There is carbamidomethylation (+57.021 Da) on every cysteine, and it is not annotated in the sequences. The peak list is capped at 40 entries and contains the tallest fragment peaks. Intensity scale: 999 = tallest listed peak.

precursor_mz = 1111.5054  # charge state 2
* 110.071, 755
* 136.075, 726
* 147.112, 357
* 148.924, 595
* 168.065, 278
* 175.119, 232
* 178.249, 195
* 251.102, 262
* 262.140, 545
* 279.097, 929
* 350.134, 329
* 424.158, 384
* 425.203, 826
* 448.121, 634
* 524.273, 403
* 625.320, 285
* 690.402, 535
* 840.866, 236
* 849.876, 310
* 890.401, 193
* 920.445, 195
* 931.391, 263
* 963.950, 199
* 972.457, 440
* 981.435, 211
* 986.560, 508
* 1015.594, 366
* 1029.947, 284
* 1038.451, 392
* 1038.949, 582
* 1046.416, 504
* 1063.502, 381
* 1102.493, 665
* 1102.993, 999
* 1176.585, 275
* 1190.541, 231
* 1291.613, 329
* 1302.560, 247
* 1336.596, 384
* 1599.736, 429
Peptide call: YDASSVGNHDIE(+14.02)TGHTVYDK
How sure: 0.90
Modifications: methylation on E12
Formula: C95H140N26O36
Precursor error: +1.8 ppm
Explained intensity: 74%
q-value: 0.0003
Order not shown by the fragments: Y1-D2, S4-V6, G7-H9, T13-H15
Marked peaks: 110.071 [imm H] | 136.075 [imm Y] | 147.112 [y1] | 251.102 [a2] | 262.140 [y2] | 279.097 [b2] | 350.134 [b3] | 424.158 [int(GNHD)] | 425.203 [y3] | 524.273 [y4] | 625.320 [y5] | 840.866 [b16-H2O++] | 849.876 [b16++] | 890.401 [b17-H2O++] | 920.445 [y8] | 931.391 [b9] | 963.950 [y18-NH3++] | 972.457 [y18++] | 1038.451 [b19++] | 1038.949 [b19++ iso1] | 1046.416 [b10] | 1063.502 [y9] | 1102.493 [parent-H2O++] | 1102.993 [parent-NH3++] | 1176.585 [y10] | 1291.613 [y11] | 1302.560 [b12] | 1599.736 [y14]

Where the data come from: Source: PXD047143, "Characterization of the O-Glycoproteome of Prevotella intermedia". Material from Prevotella intermedia ATCC 25611 = DSM 20706 was analysed. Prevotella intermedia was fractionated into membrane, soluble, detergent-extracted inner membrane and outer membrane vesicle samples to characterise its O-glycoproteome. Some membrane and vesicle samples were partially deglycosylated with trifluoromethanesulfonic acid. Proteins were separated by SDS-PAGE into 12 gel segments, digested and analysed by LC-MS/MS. Sample conditions: strain: ATCC 25611. Proteolysis: trypsin. The spectra were recorded on Orbitrap Fusion Lumos.